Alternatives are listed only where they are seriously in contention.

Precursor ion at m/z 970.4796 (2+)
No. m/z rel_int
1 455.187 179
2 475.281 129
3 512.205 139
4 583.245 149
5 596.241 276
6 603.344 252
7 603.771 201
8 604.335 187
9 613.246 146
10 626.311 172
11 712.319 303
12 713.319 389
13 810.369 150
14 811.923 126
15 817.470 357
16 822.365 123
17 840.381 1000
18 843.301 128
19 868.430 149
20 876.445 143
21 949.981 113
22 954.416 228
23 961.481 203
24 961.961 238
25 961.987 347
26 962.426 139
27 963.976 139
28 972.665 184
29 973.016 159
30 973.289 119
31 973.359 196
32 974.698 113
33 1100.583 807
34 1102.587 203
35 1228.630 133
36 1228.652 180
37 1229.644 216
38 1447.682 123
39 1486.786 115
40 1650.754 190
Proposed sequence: TSEHGTVQPGETIQSQIK
Confidence: 0.99
Alternative assignments: none close
Modifications: none; Molecular formula: C81H134N24O31; Calculated mass: 1938.9647 Da; Error: -10.3 ppm; Cleavages seen: 10 of 17; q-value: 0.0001; Observed mass: 1938.945 Da; Cleavage: one end was not made by the enzyme; Residues whose order the peaks leave open: T1-S2, P9-E11, T12-I13, S15-K18
Explained peaks: b4 = 455.187, y4 = 475.281, b5 = 512.205, y5 = 603.344, b12-18^2 = 603.771, b6 = 613.246, int. PGETIQ = 626.311, b7 = 712.319, y15^2 = 811.923, y7 = 817.470, b8-18 = 822.365, b8 = 840.381, y16^2 = 876.445, precursor-18^2 = 961.481, precursor-17^2 = 961.987, y10 = 1100.583, y11 = 1228.652, b14-18 = 1447.682

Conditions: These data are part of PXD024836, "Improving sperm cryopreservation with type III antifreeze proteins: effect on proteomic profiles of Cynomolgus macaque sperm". Recorded for this sample: organism: Macaca fascicularis; material: sperm. Proteolytic enzyme: trypsin. Note that the instrument was timsTOF Pro.